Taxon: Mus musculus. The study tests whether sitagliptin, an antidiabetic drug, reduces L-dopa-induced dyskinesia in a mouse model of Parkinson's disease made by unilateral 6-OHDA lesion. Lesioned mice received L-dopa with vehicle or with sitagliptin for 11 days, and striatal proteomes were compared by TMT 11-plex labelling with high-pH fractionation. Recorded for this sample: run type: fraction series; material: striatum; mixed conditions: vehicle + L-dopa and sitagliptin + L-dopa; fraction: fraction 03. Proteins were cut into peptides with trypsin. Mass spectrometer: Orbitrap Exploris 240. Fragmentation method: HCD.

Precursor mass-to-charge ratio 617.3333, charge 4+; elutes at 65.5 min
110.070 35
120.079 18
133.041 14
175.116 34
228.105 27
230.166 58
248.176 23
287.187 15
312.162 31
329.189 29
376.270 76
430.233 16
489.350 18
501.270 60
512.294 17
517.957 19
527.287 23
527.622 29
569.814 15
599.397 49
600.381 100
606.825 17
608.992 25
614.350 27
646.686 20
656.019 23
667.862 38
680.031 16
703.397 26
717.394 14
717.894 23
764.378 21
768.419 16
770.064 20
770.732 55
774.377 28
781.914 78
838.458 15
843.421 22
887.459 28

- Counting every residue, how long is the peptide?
  The peptide is 20 residues long.

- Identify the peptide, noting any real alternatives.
  (tmt)-GPQIRDLERGVEIC(cam)IATPGR (prob. 0.99)

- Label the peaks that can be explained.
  {"immonium C(cam)": 133.04, "y1": 175.12, "cleaved tag": 230.17, "b1": 287.19, "y3-NH3": 312.16, "y3": 329.19, "y4": 430.23, "y5": 501.27, "b3": 512.29, "b12+++": 527.29, "b12+++ M+1": 527.62, "b8++": 569.81, "y6": 614.35, "b15+++": 656.02, "b10-NH3++": 667.86, "b11-NH3++": 717.39, "b11-NH3++ M+1": 717.89, "y7": 774.38, "b12-NH3++": 781.91, "b13-NH3++": 838.46, "y15++": 843.42, "y8": 887.46}